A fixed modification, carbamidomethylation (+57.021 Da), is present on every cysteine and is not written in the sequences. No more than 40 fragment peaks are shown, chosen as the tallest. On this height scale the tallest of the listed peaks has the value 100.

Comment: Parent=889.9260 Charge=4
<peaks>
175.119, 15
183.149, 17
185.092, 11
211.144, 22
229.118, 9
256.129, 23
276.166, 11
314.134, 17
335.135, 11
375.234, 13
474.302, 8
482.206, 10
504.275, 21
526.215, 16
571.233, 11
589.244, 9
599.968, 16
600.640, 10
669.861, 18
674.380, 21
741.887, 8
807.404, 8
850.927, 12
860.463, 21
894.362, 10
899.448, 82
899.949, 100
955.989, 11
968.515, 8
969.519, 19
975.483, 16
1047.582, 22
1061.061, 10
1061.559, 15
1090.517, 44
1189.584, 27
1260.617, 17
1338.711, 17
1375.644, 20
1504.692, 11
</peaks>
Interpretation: GYNFVDNTPDPTDPLLPSMGSPGHGTGTASVVISR (confidence 0.90)
Modified residues: none | Elemental formula: C154H238N42O53S | Calculated mass: 3555.6940 Da | Precursor error: -5.4 ppm | Matched intensity: 55% | Bonds covered: 13 of 34 | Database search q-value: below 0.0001 | Protein: Serine protease, subtilase family (SPOA0205, Q5LL24) | Order not shown by the fragments: G1-N3, V5-D13, P14-L15, G20-S21, P22-H24, G25-V31, I33-S34
Annotation:
175.119 → y(1)
375.234 → y(3)
474.302 → y(4)
1047.582 → y(11)
1338.711 → y(14)
669.861 → y(14)^2+
741.887 → y(16)^2+
807.404 → y(17)^2+
850.927 → y(18)^2+
899.448 → y(19)^2+
599.968 → y(19)^3+
955.989 → y(20)^2+
1061.061 → y(22)^2+
335.135 → b(3)
482.206 → b(4)
894.362 → b(8)-17
314.134 → internal TPD
526.215 → internal PDPTD
899.949 → y(19)^2+ M+1
1061.559 → y(22)^2+ M+1
Likely also present: SSVEDAVDDWGIEVTR [z=2] - y(2) 276.166, y(4) 504.275, b(6) 589.244, y(6) 674.380, y(7) 860.463, y(8) 975.483, y(9) 1090.517, y(10) 1189.584, y(11) 1260.617, y(12) 1375.644, y(13) 1504.692

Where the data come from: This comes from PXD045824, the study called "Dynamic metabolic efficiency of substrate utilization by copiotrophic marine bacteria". The study covers Alteromonas macleodii and Ruegeria pomeroyi DSS-3. Conditions of this sample: strain: DSS-3; material: cells; medium: acetate. Proteins were cut into peptides with trypsin. The experiment used Orbitrap Fusion as its mass spectrometer.